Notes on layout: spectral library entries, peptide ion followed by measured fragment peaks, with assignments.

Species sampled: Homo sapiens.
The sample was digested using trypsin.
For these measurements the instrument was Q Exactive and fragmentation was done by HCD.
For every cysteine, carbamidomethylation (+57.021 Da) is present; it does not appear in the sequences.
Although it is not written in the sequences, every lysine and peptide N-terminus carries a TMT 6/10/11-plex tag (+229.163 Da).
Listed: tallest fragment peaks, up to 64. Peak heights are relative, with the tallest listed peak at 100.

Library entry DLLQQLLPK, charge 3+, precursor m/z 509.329
146.092: 2
159.113: 1
171.149: 1
176.159: 1
188.159: 1
197.129: 3
214.155: 1 [int LQ-CO]
230.170: 22 [intact tag]
237.168: 11 [y2++]
239.114: 3
240.098: 5
242.149: 2 [int LQ]
243.134: 2
248.181: 2
257.124: 3 [int QQ]
272.188: 1
273.212: 2
286.187: 5
294.700: 1
315.203: 1
316.201: 1
319.210: 1 [y6+++]
345.197: 19 [b1]
350.215: 5
376.276: 32 [y1]
414.245: 2
430.287: 8 [a2]
439.775: 1
457.274: 2
458.281: 54 [b2]
470.786: 1
472.326: 4
473.329: 100 [y2]
503.304: 1
531.298: 8
532.824: 4
543.371: 5 [a3]
568.402: 1 [y3-H2O]
570.360: 2
571.366: 58 [b3]
573.308: 13
582.358: 3
586.413: 7 [y3]
588.392: 7
631.893: 1
632.394: 1
644.382: 7
671.430: 6 [a4]
672.377: 6
698.419: 2
699.424: 39 [b4]
716.450: 8
757.468: 1
771.446: 3
782.462: 1
799.488: 7 [a5]
810.455: 1 [b5-NH3]
827.483: 31 [b5]
940.567: 4 [b6]
Confidence in the match: 99%

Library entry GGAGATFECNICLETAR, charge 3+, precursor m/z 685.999
120.081: 99 [F immonium]
133.043: 18 [C(cam) immonium]
136.076: 16
158.092: 15 [y1-NH3]
175.119: 64 [y1]
211.144: 24
212.103: 13
221.129: 12
230.170: 96 [intact tag]
246.127: 16 [int IC-CO]
246.156: 6 [y2]
248.180: 41
272.070: 14
274.121: 8 [int IC]
275.080: 10 [int CN]
277.118: 17 [int FE]
287.192: 12 [b1]
313.676: 13
324.228: 19
329.238: 7
344.213: 7 [b2]
347.204: 27 [y3]
359.028: 16
361.027: 14
373.213: 24
376.275: 29
387.210: 8
415.250: 16 [b3]
447.313: 7
472.271: 47 [b4]
473.328: 15
476.245: 30 [y4]
505.324: 18
515.313: 28 [a5]
543.309: 80 [b5]
563.305: 24
569.847: 14
589.328: 32 [y5]
600.330: 16
616.361: 19 [a6]
626.346: 66 [b6-H2O]
643.356: 7
644.356: 100 [b6]
653.412: 6
714.399: 7
749.360: 82 [y6]
763.427: 24 [a7]
773.411: 7 [b7-H2O]
790.429: 8
791.424: 24 [b7]
821.420: 12
862.450: 24 [y7]
919.471: 7
920.471: 29 [b8]
943.009: 7
950.023: 16
950.510: 6
952.024: 24
976.482: 29 [y8]
1136.520: 24 [y9]
1194.544: 17 [b10]
1249.711: 7
1265.567: 11 [y10]
1748.906: 6
Confidence in the match: 99%